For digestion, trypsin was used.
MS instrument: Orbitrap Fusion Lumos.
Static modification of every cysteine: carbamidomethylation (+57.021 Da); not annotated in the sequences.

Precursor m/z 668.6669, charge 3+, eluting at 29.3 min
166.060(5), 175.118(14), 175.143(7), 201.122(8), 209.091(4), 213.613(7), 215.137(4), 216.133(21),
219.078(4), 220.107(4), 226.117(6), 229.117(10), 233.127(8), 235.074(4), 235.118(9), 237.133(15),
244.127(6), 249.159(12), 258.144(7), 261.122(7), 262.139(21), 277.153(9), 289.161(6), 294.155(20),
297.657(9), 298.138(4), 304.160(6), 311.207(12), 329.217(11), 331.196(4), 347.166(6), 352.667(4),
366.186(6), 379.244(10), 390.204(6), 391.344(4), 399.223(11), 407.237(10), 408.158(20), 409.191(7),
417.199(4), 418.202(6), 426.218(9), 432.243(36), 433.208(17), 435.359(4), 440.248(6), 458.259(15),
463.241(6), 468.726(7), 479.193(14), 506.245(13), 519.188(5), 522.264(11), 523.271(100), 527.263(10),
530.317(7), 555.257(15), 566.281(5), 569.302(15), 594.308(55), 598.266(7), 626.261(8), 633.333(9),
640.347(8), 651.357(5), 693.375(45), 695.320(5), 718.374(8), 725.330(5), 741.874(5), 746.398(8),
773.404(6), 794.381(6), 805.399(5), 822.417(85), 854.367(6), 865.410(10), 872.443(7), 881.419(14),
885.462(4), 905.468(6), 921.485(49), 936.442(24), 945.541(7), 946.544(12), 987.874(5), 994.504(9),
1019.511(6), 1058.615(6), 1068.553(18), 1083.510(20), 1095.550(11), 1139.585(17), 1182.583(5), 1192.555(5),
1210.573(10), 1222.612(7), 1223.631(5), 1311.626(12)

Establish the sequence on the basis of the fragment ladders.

Precursor m/z = 668.6669, charge = 3+, neutral mass = 2002.979 Da.

y ladder as read from the C-terminus, with water plus a proton (19.018) as the base:
y1 175.118: +156.100 = R
y2 289.161: +114.043 = N
y3 426.218: +137.057 = H
y4 523.271: +97.053 = P
y5 594.308: +71.037 = A
y6 693.375: +99.067 = V
y7 822.417: +129.042 = E
y8 921.485: +99.068 = V
y9 1068.553: +147.068 = F
y10 1139.585: +71.032 = A
Beyond the last y ion, up to the whole peptide (MH+): 864.40 = an unassigned stretch

b-ion ladder, read starting at the N-terminus, from a single proton (1.007):
b2 216.133: +215.126 = a gap that fits K + S (order open)
b3 329.217: +113.084 = L/I
b4 458.259: +129.042 = E
b6 718.374: +260.115 = a gap that fits L/I + M(+15.99), or P + Y (order open)
b7 865.410: +147.036 = M(+15.99)
b8 936.442: +71.032 = A
b9 1083.510: +147.068 = F
b10 1182.583: +99.073 = V
b11 1311.626: +129.043 = E

Putting the steps together: [215.126 Da]LE[260.115 Da]M[Oxidation]AFVEVAPHNR. This is not a full sequence. Leu and Ile weigh the same, so both are written L.

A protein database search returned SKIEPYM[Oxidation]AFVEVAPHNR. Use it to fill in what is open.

SK accounts for the 215.126 gap (calc. 215.127).
PY accounts for the 260.115 gap (calc. 260.116).
Its calculated mass is 2002.993 Da, and the precursor gives 2002.979.

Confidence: high
Interpreted peaks: 175.118: y1, 289.161: y2, 426.218: y3, 213.613: y3++, 523.271: y4, 262.139: y4++, 594.308: y5, 297.657: y5++, 693.375: y6, 822.417: y7, 921.485: y8, 1068.553: y9, 1139.585: y10, 216.133: b2, 329.217: b3, 458.259: b4, 718.374: b6, 865.410: b7, 433.208: b7++, 936.442: b8, 468.726: b8++, 1083.510: b9, 1182.583: b10, 1311.626: b11, 409.191: y3-NH3, 506.245: y4-NH3, 311.207: b3-H2O, 440.248: b4-H2O, 872.443: b8-CH4SO, 1019.511: b9-CH4SO, 201.122: internal-VE-CO, 219.078: internal-M[Oxidation]A, 229.117: internal-VE, 233.127: internal-PY-CO, 235.118: internal-PH, 261.122: internal-PY, 399.223: internal-VEVA, 408.158: internal-PYM[Oxidation], 479.193: internal-PYM[Oxidation]A, 626.261: internal-PYM[Oxidation]AF, 725.330: internal-PYM[Oxidation]AFV